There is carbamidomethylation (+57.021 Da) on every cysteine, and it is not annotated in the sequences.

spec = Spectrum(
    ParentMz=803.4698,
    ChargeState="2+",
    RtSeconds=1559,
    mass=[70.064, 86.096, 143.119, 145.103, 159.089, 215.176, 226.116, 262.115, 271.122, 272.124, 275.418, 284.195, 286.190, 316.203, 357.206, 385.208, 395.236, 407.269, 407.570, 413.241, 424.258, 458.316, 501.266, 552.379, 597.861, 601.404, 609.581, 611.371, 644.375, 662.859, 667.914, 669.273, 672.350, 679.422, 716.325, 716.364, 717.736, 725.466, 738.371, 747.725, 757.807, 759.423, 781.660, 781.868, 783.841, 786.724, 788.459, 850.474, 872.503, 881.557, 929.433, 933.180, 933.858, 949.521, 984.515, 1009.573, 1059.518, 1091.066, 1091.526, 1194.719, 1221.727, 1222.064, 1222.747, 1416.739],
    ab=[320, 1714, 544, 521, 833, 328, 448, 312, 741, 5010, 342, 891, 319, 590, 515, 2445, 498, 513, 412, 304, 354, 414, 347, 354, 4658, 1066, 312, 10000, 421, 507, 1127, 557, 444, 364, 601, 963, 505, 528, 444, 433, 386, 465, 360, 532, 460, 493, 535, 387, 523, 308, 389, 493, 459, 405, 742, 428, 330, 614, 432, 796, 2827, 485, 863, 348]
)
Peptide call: unknown
Measured neutral mass: 1604.925 Da

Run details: Cleavage enzyme: trypsin. Which fragmentation method? CID.